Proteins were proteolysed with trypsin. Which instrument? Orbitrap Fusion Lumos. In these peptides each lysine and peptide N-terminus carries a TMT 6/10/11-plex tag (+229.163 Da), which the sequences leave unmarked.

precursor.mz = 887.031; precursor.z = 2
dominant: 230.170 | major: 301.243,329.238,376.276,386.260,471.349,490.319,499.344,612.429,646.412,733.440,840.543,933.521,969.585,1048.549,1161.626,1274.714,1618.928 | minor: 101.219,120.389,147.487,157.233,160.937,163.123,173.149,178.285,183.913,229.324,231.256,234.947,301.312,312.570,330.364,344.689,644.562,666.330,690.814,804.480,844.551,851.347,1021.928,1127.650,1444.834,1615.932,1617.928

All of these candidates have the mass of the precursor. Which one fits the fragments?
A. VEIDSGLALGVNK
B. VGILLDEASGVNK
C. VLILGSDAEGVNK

Choose B, VGILLDEASGVNK. Ion types: b and y; matched: 6 for A, 17 for B and 7 for C.

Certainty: 99%
Fragment assignments:
230.170: intact tag
301.243: a(1)
329.238: b(1)
376.276: y(1)
386.260: b(2)
471.349: a(3)
490.319: y(2)
499.344: b(3)
612.429: b(4)
646.412: y(4)
733.440: y(5)
804.480: y(6)
840.543: b(6)
933.521: y(7)
969.585: b(7)
1048.549: y(8)
1127.650: b(9)
1161.626: y(9)
1274.714: y(10)
1444.834: y(12)